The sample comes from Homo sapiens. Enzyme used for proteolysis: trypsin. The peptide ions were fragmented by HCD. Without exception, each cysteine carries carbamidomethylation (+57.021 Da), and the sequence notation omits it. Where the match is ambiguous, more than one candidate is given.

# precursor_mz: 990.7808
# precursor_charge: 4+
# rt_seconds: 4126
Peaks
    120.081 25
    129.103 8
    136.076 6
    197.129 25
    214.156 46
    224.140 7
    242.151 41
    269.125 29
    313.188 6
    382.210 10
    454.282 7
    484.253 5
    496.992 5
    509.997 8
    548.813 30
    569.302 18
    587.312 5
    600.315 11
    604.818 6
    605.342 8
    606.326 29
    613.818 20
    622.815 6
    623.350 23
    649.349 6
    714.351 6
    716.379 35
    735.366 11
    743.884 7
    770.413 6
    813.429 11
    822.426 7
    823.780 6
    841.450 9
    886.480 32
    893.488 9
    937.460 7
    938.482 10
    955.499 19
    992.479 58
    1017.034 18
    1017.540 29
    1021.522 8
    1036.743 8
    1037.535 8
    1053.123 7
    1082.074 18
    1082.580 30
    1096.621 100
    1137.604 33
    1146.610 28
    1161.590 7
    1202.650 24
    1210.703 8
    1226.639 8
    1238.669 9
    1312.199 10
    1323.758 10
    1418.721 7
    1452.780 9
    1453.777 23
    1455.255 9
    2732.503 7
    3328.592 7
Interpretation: QLPGNIFANVNGLM(+15.99)AIQLQNNQLENLPLGIFDHLGK
Est. probability: 90%
PTMs: oxidation on M14
Cleavages seen: 16 of 35
Organism: Homo sapiens
Observed mass: 3959.094 Da
Residues the ladder does not order: Q1-L2, P3-I6, N11-A15, I16-Q17, L18-L23, P27-L28, G29-I30, H33-K36
Peak annotations:
1096.621 y10
214.156 a2
242.151 b2
716.379 y6
1137.604 y20-NH3++
886.480 y8
548.813 y10++
1082.580 y19++ 13C
1017.540 y18-NH3++ 13C
269.125 int PGN
606.326 b6-NH3
120.081 imm F
1202.650 y21++
1453.777 y26++
623.350 b6
955.499 b9
569.302 y5
1017.034 y18-NH3++
1082.074 y19++
600.315 int PGNIFA
382.210 int LPGN
1323.758 y12
938.482 b9-NH3
1452.780 y13
841.450 b8
1037.535 b10-NH3
605.342 y11++
129.103 y1-H2O
454.282 y4
224.140 b2-H2O
770.413 b7
313.188 int AIQ
484.253 int QLQN